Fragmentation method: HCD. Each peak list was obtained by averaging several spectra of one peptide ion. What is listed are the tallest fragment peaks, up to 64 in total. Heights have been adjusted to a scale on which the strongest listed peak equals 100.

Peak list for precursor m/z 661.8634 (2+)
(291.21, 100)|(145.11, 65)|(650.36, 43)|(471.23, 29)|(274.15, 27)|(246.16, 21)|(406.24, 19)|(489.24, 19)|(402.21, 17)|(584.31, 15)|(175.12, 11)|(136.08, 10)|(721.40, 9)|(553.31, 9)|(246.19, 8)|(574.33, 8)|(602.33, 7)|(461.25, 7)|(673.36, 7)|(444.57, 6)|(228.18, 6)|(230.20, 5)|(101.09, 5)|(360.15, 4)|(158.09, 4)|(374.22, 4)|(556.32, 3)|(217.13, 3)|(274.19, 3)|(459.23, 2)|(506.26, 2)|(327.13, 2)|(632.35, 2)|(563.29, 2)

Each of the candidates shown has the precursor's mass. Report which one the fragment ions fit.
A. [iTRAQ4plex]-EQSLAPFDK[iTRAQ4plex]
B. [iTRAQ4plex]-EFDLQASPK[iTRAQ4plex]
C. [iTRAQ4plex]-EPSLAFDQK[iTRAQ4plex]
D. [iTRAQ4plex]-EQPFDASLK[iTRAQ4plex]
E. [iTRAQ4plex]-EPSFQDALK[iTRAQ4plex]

Answer: A, [iTRAQ4plex]-EQSLAPFDK[iTRAQ4plex]. Looking at matched b and y ions, we get 10 for A, 2 for B, 2 for C, 4 for D and 2 for E.

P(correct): 0.99
Matched peaks: 145.11 -> intact tag; 246.16 -> a1; 274.15 -> b1; 274.19 -> y1-NH3; 291.21 -> y1; 360.15 -> int. PFD; 374.22 -> a2; 402.21 -> b2; 406.24 -> y2; 471.23 -> b3-H2O; 489.24 -> b3; 553.31 -> y3; 574.33 -> a4; 584.31 -> b4-H2O; 602.33 -> b4; 632.35 -> y4-H2O; 650.36 -> y4; 673.36 -> b5; 721.40 -> y5